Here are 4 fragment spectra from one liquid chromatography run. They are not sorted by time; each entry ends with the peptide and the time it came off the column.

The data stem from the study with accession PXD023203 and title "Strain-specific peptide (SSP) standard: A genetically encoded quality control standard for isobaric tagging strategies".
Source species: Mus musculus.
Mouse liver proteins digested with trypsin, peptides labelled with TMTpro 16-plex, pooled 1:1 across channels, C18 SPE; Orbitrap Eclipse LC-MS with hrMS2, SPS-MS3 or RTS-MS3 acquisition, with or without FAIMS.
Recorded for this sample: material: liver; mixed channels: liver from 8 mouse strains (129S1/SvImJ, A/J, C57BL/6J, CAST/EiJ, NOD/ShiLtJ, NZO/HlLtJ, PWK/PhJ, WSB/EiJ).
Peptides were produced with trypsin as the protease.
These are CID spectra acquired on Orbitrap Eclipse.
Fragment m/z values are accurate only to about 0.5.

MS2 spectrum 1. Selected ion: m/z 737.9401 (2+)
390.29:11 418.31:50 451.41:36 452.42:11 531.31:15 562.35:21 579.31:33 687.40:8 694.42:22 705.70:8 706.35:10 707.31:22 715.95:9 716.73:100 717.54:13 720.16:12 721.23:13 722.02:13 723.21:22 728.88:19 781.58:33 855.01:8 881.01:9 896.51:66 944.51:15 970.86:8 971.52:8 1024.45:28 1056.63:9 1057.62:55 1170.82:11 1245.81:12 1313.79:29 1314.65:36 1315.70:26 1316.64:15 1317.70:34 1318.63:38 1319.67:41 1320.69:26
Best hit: [+304.2071]-ILYSDQK[+304.2071]
Estimated probability: 98%
Fragment assignments: {"390.29": "a1", "418.31": "b1", "451.41": "y1", "452.42": "y1 iso1", "531.31": "b2", "562.35": "y2-NH3", "579.31": "y2", "694.42": "y3 or b3", "728.88": "precursor-H2O++", "781.58": "y4 or b4", "896.51": "b5", "944.51": "y5", "1024.45": "b6", "1057.62": "y6"}
Retention time: 58.1 min

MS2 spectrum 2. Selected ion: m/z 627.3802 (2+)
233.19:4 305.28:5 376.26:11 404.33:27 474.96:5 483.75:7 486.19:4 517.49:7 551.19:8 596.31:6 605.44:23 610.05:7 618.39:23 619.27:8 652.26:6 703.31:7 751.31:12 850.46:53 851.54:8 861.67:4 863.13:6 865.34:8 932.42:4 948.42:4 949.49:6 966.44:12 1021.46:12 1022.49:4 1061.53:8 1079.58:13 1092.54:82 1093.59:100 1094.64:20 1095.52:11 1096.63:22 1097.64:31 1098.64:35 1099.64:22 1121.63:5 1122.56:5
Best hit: [+304.2071]-VFTVNTLR
Estimated probability: 99%
Fragment assignments: {"376.26": "a1", "404.33": "b1", "486.19": "y4-NH3", "551.19": "b2", "618.39": "precursor-H2O++", "652.26": "b3", "703.31": "y6", "751.31": "b4", "850.46": "y7", "851.54": "y7 iso1", "865.34": "b5", "948.42": "b6-H2O", "949.49": "b6-NH3", "966.44": "b6", "1061.53": "b7-H2O", "1079.58": "b7"}
Retention time: 75.4 min

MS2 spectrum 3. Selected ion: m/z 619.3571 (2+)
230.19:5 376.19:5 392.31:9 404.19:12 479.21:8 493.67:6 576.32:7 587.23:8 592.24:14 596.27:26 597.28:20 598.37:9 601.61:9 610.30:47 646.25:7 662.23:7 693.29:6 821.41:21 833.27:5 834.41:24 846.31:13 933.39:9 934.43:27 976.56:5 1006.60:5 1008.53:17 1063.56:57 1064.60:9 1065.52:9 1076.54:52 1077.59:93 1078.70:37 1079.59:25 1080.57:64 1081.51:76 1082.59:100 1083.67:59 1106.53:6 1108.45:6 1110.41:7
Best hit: [+304.2071]-SSITQIER
Estimated probability: 98%
Fragment assignments: {"392.31": "b1", "479.21": "b2", "592.24": "b3", "610.30": "precursor-H2O++", "646.25": "y5", "693.29": "b4", "821.41": "b5", "846.31": "y7", "934.43": "b6", "1063.56": "b7", "1064.60": "b7 iso1"}
Retention time: 26.9 min

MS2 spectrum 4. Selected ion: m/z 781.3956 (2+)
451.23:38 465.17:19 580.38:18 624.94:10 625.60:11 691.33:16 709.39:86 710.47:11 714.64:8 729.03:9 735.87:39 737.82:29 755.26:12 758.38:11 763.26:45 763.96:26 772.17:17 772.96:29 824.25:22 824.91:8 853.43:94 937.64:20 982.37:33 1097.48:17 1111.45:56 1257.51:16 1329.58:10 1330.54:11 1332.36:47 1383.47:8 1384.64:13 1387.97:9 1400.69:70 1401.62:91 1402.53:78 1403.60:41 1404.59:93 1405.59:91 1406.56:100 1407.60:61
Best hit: [+304.2071]-C[+57.0215]C[+57.0215]LDEEK[+304.2071]
Estimated probability: 99%
Fragment assignments: {"451.23": "y1", "465.17": "b1", "580.38": "y2", "691.33": "y3-H2O", "709.39": "y3", "710.47": "y3 iso1", "772.17": "precursor-H2O++", "824.25": "y4", "853.43": "b4", "937.64": "y5", "982.37": "b5", "1097.48": "y6", "1111.45": "b6"}
Retention time: 28.6 min